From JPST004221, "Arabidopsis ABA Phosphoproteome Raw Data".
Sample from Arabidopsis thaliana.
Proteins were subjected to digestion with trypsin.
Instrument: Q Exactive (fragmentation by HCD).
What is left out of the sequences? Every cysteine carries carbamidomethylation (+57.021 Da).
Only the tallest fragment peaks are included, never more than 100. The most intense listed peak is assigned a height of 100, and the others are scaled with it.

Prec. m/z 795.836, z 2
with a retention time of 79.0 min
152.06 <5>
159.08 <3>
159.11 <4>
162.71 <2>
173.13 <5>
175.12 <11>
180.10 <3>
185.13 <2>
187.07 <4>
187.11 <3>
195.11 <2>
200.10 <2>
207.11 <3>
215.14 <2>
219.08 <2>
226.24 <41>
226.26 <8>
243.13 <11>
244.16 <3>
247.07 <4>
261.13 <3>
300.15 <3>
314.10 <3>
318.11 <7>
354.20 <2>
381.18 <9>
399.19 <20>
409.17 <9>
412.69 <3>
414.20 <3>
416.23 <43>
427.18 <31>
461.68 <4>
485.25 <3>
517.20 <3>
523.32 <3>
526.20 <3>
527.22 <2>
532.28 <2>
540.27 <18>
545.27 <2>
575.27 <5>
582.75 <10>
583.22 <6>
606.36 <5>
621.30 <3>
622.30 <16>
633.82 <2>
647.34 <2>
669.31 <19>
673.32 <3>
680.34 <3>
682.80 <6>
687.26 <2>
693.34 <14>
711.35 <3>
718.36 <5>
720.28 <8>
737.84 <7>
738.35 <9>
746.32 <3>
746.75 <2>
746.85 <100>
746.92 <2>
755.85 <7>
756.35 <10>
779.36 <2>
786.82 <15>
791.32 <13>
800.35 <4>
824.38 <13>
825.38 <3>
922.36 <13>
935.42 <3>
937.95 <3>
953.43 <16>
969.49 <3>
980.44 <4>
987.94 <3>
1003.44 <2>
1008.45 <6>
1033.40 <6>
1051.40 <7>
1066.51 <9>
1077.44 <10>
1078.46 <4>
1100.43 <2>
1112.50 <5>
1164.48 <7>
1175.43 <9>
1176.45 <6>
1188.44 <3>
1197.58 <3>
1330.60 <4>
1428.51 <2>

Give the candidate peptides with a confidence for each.
[-17.0265]-QDSILEMAHS[+79.9663]PGSR [0.99]

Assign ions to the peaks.
y1+	175.12
int. LE-CO	215.14
int. LE	243.13
b3+	314.10
a4+	399.19
b4-H2O+	409.17
y8-H3PO4++	412.69
y4+	416.23
b4+	427.18
y8++	461.68
y5-H3PO4+	485.25
y9-H2O++	517.20
y9++	526.20
b5+	540.27
y10++	582.75
y5+	583.22
y6-H3PO4+	622.30
y12-H3PO4++	633.82
b6+	669.31
y12++	682.80
y7-H3PO4+	693.34
y6+	720.28
prec-H3PO4++	746.85
prec-H2O++	786.82
y7+	791.32
b7+	800.35
y8-H3PO4+	824.38
y8+	922.36
y9-H3PO4+	953.43
b9+	1008.45
y9-H2O+	1033.40
y9+	1051.40
y10-H3PO4+	1066.51
y10+	1164.48